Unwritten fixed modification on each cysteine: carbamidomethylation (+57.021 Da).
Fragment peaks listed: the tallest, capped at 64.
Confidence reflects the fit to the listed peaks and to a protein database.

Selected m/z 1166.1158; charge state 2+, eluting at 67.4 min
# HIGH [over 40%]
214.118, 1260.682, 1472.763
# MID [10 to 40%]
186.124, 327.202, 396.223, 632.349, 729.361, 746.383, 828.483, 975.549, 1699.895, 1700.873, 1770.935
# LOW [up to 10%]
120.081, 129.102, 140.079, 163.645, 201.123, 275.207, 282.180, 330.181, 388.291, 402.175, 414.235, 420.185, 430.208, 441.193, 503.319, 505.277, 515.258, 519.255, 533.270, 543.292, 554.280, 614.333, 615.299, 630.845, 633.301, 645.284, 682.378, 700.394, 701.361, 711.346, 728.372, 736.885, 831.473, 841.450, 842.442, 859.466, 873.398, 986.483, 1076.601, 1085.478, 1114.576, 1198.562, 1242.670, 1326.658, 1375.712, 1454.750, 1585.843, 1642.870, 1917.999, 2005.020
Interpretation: NVISFAGGLPDPSTFPVEDIKK
Confidence: secure, 99%
Calculated mass: 2330.2158 Da; Explained intensity: 77%; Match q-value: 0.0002; Precursor neutral mass: 2330.217 Da; Order not shown by the fragments: N1-V2, A6-G7, P12-S13, P16-E18
Assigned peaks: y2 = 275.207 | y3 = 388.291 | y4 = 503.319 | y7 = 828.483 | y8 = 975.549 | y9 = 1076.601 | y11 = 1260.682 | y11++ = 630.845 | y12 = 1375.712 | y13 = 1472.763 | y13++ = 736.885 | y14 = 1585.843 | y15 = 1642.870 | y17 = 1770.935 | y18 = 1917.999 | y19 = 2005.020 | b2 = 214.118 | b3 = 327.202 | b4 = 414.235 | b8 = 746.383 | b9 = 859.466 | y1-H2O = 129.102 | y11-H2O = 1242.670 | y13-H2O = 1454.750 | b4-H2O = 396.223 | b5-H2O = 543.292 | b6-H2O = 614.333 | b8-H2O = 728.372 | b8-NH3 = 729.361 | b9-H2O = 841.450 | b9-NH3 = 842.442 | a2 = 186.124 | a9 = 831.473 | internal IS = 201.123 | internal PVEDI = 554.280 | internal PDPSTF = 645.284 | internal PVEDIK = 682.378 | imm(F) = 120.081

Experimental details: Sample details: organism: Metallosphaera javensis and Candidatus Micrarchaeota ARM-1; material: whole cells; treatment: co-culture with symbiont ARM-1. The digesting enzyme was trypsin. The mass spectrometer used was Orbitrap Exploris 480, with HCD as the fragmentation method.